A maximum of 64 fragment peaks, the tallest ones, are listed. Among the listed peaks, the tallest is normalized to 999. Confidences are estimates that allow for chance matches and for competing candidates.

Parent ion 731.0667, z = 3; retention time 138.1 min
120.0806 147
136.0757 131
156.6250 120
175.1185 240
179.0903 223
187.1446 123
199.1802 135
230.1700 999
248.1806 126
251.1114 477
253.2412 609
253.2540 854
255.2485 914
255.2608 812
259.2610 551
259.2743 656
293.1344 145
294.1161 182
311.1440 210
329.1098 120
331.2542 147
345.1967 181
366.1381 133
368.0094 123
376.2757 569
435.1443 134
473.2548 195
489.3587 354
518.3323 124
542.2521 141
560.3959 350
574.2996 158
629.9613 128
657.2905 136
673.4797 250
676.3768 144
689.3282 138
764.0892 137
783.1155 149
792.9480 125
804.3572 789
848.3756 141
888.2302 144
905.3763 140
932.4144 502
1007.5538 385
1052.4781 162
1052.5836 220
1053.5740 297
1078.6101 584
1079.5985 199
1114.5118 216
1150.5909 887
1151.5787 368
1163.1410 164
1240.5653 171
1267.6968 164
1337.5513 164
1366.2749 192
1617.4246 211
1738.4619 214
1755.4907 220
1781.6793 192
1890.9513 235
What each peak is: 376.28 = y(1); 489.36 = y(2); 560.40 = y(3); 673.48 = y(4); 345.20 = b(1); 473.25 = b(2); 574.30 = b(3); 689.33 = b(4); 804.36 = b(5); 932.41 = b(6); 1114.51 = b(8)-H2O; 230.17 = intact tag
Suggested sequence: [TMT6plex]-DQTDDQVTIDSALAIK[TMT6plex], almost certain
Chemical formula: C88[13C]8H161N21[15N]2O34 | Share of listed intensity explained: 25% | Cleavages seen: 10 of 15 | Residues the ladder does not order: V7-A12

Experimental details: organism=Mytilus galloprovincialis. The sample: material: oocytes; multiplexed conditions: seawater control, DMSO 1.5 M, ethylene glycol 1.5 M, each cryoprotectant with flash freezing or monitored slow freezing; fraction: 4. The sample was digested using trypsin. Mass spectrometer used: LTQ Orbitrap Elite.